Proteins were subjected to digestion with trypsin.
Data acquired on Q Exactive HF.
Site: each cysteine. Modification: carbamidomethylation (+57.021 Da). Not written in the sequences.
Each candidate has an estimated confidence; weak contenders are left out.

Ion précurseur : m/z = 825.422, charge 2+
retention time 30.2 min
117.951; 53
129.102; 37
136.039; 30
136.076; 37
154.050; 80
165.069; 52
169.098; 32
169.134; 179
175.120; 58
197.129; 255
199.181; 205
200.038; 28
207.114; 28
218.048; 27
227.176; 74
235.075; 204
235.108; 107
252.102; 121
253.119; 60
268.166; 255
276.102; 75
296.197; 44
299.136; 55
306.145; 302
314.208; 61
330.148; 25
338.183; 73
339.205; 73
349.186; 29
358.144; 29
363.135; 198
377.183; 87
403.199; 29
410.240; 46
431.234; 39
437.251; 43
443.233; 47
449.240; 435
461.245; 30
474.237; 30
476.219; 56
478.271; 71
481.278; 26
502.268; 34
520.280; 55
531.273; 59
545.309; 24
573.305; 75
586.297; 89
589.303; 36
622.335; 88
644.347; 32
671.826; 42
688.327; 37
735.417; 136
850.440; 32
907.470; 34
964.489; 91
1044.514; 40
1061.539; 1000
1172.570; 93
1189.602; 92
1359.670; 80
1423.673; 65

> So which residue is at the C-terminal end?
Arginine, R.

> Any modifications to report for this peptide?
Yes (oxidation on M4).

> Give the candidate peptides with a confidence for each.
IISM[+15.9949]QPGGDLGQVYR (0.99)

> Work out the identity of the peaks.
175.120 -> y1, 338.183 -> y2, 437.251 -> y3, 622.335 -> y5, 735.417 -> y6, 850.440 -> y7, 907.470 -> y8, 964.489 -> y9, 1061.539 -> y10, 531.273 -> y10++, 1189.602 -> y11, 1423.673 -> y13, 227.176 -> b2, 314.208 -> b3, 461.245 -> b4, 589.303 -> b5, 474.237 -> y9-NH3++, 1044.514 -> y10-NH3, 1172.570 -> y11-NH3, 586.297 -> y11-H2O++, 1359.670 -> y13-CH4SO, 296.197 -> b3-H2O, 443.233 -> b4-H2O, 199.181 -> a2, 235.075 -> internal SM[+15.9949], 276.102 -> internal M[+15.9949]Q, 363.135 -> internal SM[+15.9949]Q, 476.219 -> internal ISM[+15.9949]Q, 136.076 -> Y immonium